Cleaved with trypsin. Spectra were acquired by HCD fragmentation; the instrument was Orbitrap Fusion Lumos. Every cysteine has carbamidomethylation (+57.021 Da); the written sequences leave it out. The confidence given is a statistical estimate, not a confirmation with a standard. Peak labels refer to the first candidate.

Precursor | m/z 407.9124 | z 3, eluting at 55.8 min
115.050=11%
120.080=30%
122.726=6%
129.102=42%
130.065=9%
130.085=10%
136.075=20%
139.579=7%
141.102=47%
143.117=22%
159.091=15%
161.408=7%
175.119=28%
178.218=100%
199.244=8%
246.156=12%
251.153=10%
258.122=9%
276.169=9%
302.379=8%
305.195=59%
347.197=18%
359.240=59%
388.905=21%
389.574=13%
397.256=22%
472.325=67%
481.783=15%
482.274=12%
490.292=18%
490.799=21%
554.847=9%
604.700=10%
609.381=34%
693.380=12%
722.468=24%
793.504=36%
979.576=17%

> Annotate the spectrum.
175.119 = y1 +R, 246.156 = y2 +A, 359.240 = y3 +L, 472.325 = y4 +I, 609.381 = y5 +H, 305.195 = y5++, 722.468 = y6 +L, 793.504 = y7 +A, 397.256 = y7++, 979.576 = y8 +W, 490.292 = y8++, 481.783 = y8-NH3++, 258.122 = internal WA, 159.091 = immonium W

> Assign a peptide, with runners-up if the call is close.
K[GG]WALHILAR (prob. 99%)